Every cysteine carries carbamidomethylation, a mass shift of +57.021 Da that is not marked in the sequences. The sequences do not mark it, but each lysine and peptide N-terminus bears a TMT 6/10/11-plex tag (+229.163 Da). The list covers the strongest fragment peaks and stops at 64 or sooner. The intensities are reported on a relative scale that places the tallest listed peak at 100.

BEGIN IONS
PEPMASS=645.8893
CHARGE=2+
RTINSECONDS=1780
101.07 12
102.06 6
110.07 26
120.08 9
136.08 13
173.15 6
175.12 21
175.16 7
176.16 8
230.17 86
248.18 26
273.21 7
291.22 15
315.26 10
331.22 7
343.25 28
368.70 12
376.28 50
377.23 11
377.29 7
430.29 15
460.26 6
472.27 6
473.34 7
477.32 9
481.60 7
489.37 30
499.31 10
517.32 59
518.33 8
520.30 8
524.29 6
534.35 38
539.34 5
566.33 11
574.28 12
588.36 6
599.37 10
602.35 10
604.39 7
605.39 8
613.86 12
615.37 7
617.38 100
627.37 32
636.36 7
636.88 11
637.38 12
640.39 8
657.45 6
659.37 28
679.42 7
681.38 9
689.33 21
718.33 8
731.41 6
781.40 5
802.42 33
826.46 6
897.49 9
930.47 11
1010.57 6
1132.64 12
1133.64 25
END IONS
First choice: TENIDIK - 0.65; or LTNEDIK - 0.30
More than one sequence is compatible with the scan.
Measured neutral mass: 1289.764 Da
Assignments, assuming the first:
m/z 230.17: tag ion
m/z 376.28: y1
m/z 802.42: b5
m/z 489.37: y2
m/z 637.38: precursor-NH3 2+
m/z 636.88: precursor-H2O 2+
m/z 897.49: b6-H2O
m/z 331.22: b1
m/z 604.39: y3
m/z 460.26: b2
m/z 472.27: y6-NH3 2+
m/z 102.06: imm E

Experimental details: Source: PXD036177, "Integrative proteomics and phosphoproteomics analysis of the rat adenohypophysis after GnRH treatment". organism=Rattus norvegicus. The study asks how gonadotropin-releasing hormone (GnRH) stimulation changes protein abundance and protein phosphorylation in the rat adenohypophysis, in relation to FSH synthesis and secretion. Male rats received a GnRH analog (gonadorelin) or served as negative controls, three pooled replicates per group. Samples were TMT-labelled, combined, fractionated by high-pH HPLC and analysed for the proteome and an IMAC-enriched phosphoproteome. Experimental condition: material: adenohypophysis; multiplexed conditions: negative control and GnRH (gonadorelin) treated. Protease used: trypsin. These are HCD spectra acquired on Q Exactive HF.